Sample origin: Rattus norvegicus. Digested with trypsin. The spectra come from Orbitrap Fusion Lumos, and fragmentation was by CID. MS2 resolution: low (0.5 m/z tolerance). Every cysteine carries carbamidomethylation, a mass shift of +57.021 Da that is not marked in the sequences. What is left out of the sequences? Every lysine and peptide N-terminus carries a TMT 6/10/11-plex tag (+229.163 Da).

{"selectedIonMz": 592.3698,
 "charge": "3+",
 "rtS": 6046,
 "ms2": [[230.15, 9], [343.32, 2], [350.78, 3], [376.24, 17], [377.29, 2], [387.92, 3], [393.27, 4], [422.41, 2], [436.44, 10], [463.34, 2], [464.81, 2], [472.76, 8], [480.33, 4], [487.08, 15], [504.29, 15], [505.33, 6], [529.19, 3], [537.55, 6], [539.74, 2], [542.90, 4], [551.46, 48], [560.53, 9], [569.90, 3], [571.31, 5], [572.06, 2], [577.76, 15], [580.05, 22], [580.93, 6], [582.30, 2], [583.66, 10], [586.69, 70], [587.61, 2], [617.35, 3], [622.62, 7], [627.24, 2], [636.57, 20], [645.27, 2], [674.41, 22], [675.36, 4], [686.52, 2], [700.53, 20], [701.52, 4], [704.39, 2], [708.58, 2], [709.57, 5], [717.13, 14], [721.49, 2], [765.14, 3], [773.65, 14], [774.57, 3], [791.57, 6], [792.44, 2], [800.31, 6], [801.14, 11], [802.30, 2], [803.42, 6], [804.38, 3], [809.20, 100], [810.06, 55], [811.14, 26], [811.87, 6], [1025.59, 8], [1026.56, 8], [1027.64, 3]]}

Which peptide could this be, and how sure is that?
LKGNTEGLQK
Match probability: 99%
Could also be: none close

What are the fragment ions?
p-H2O^3+ = 586.69; b(6)^2+ = 551.46; y(4) = 674.41; b(7)^2+ = 580.05; b(8)^2+ = 636.57; b(2) or b(9)^2+ = 700.53; y(1) = 376.24; b(5)^2+ = 487.08; y(2) = 504.29; y(9)^2+ = 717.13; b(4)^2+ = 436.44; y(5) = 803.42; y(2) 13C = 505.33; y(4) 13C = 675.36; y(3) = 617.35; y(5) 13C = 804.38; b(1) = 343.32; y(1) 13C = 377.29

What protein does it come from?
Apolipoprotein A-IV (Apoa4, P02651), residues 278 to 287.

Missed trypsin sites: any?
Yes, 1; the enzyme did not cut after K2.

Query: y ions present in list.
y1, y2, y3, y4, y5 and y9.